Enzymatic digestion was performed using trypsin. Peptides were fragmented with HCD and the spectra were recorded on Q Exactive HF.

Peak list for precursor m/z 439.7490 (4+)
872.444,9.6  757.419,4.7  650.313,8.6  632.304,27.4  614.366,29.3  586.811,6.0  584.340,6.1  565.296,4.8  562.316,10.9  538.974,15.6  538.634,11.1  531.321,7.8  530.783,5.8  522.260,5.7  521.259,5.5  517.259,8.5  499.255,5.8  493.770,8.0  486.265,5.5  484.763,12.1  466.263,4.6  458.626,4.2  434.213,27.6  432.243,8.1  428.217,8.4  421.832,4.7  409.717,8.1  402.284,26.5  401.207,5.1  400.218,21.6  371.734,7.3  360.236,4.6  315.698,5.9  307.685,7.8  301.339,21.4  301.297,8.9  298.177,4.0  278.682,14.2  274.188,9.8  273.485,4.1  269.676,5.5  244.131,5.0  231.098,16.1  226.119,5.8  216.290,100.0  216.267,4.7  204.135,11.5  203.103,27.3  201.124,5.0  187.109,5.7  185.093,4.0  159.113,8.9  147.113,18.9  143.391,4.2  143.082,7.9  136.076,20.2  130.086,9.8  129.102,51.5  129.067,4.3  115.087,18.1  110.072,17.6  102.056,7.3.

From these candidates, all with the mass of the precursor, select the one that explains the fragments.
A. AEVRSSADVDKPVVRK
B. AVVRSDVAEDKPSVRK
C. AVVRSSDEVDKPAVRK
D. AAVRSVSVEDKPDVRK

AAVRSVSVEDKPDVRK, choice D.

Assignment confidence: 99%
Labelled peaks:
102.06  imm. E
115.09  a2
129.10  y1-18
130.09  y1-17
143.08  b2
147.11  y1
307.69  y5^2
371.73  y6^2
402.28  y3
484.76  y8-18^2
493.77  y8^2
499.26  b10-17^2
538.63  y14^3
562.32  y15^3
584.34  b6
586.81  y10^2
614.37  y5